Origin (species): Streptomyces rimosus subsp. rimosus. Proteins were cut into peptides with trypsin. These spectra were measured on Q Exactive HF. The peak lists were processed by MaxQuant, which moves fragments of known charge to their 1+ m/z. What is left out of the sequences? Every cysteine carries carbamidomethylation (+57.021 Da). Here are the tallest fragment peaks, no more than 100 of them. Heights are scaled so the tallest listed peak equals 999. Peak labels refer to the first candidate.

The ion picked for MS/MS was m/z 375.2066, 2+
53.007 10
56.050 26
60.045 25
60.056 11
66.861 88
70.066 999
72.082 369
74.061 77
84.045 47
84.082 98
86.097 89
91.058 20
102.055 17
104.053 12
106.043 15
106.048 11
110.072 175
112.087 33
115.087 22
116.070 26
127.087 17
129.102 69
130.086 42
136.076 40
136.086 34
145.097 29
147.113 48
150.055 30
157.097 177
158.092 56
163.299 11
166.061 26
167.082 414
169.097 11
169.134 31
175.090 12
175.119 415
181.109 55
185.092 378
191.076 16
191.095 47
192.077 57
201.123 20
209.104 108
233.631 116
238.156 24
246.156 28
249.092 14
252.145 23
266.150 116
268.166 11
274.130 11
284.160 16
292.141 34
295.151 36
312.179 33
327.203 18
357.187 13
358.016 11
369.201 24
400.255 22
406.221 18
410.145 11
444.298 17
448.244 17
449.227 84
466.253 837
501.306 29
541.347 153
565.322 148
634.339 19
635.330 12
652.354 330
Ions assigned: {"y1": 175.119, "y2": 312.179, "y3": 369.201, "y4": 466.253, "y4++": 233.631, "y5": 565.322, "y6": 652.354, "b2": 185.092, "b3": 284.160, "y1-NH3": 158.092, "y2-NH3": 295.151, "y4-H2O": 448.244, "y4-NH3": 449.227, "y6-H2O": 634.339, "y6-NH3": 635.330, "b2-H2O": 167.082, "b3-H2O": 266.150, "a2": 157.097, "internal-PGH": 292.141, "Imm-S": 60.045, "Imm-P": 70.066, "Imm-V": 72.082, "Imm-H": 110.072, "Imm-R-NH3": 112.087}
Peptide matches:
#1 PSVPGHR, very strong, 99%
Monoisotopic mass: 748.3980 Da
Mass error: +0.8 ppm
Protein: DUF427 domain-containing protein (SRIMR7_05550, A0ABY3YW81)
Position in protein: 2-8
Taxon: Streptomyces rimosus
Neutral mass: 748.399 Da
Order not shown by the fragments: none